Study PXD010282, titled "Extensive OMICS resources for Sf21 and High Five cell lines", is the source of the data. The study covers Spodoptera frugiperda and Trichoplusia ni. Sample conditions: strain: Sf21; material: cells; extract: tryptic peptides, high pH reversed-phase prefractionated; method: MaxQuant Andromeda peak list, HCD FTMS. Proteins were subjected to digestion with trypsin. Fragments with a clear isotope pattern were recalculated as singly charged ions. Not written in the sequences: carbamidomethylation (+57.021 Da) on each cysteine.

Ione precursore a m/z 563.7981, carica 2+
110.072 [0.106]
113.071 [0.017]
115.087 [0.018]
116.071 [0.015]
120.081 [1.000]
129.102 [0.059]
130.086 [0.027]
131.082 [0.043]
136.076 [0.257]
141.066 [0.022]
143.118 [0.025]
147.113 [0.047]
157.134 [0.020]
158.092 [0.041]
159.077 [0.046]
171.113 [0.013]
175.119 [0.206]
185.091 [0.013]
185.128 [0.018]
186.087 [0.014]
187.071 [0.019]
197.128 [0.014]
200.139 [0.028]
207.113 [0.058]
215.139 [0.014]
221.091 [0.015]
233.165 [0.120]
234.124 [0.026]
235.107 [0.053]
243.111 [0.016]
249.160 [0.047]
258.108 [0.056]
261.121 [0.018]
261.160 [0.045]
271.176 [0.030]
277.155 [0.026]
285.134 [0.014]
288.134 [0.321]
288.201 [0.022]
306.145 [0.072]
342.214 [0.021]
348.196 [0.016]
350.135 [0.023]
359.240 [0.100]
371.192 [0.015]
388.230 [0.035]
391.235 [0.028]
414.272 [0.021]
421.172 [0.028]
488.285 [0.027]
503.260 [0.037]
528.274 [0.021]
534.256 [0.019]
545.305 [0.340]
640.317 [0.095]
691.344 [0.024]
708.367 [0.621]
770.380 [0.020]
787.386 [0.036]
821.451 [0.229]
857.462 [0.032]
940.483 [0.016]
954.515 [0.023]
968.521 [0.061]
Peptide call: ASFLYGEALR
ID confidence: 99%
Modifications: none | Elemental formula: C52H79N13O15 | Mass error: -0.2 ppm | Explained intensity: 82% | Protein: N-acetyltransferase eco (LOC118277522, A0A9R0ER74) | Protein positions: 881-890 | Species: Spodoptera frugiperda | Order not fixed by the main ion series: A1-S2
What each peak is:
ion	m/z
y1 +R	175.119
y2 +L	288.201
y3 +A	359.240
y4 +E	488.285
y5 +G	545.305
y6 +Y	708.367
y7 +L	821.451
y8 +F	968.521
b2 +AS	159.077
b3 +F	306.145
y1-NH3	158.092
y2-NH3	271.176
y3-NH3	342.214
y6-NH3	691.344
b2-H2O	141.066
b3-H2O	288.134
a2	131.082
int. AL-CO	157.134
int. AL	185.128
int. GE	187.071
int. SF-CO	207.113
int. YG	221.091
int. FL-CO	233.165
int. SF	235.107
int. LY-CO	249.160
int. GEA	258.108
int. FL	261.160
int. LY	277.155
int. YGE	350.135
int. GEAL	371.192
int. YGEA	421.172
imm F	120.081
imm Y	136.076